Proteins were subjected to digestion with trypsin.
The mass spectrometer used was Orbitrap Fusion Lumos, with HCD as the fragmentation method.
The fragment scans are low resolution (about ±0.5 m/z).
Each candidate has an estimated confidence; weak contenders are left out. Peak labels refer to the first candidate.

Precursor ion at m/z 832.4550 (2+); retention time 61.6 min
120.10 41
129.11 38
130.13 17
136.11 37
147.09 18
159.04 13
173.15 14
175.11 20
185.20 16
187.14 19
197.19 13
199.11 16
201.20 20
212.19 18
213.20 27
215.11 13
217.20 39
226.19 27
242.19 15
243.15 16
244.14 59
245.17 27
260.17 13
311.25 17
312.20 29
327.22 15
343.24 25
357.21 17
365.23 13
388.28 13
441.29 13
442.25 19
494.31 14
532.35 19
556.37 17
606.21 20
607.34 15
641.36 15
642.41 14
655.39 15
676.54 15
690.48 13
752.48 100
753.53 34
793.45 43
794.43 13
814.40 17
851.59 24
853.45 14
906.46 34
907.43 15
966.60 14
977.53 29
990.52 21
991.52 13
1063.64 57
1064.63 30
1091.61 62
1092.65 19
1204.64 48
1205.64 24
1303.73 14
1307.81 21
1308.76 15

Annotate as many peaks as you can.
- y1 +K, 147.09
- y3 +LQ, 388.28
- y6 +PAV, 655.39
- y7 +P, 752.48
- y8 +V, 851.59
- y9 +D, 966.60
- y10 +P, 1063.64
- y10 2+, 532.35
- y12 +PF, 1307.81
- b2 +EN, 244.14
- b3 +I, 357.21
- y1-H2O, 129.11
- b2-H2O, 226.19
- imm. F, 120.10
- y7 M+1, 753.53
- y10 M+1, 1064.63
- y12 M+1, 1308.76

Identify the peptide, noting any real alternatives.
{"ENIPFPDVPPAVLQK": "95%", "ENIPFPDVPPAVQLK": "5%"}
Two adjacent residues could be the other way round.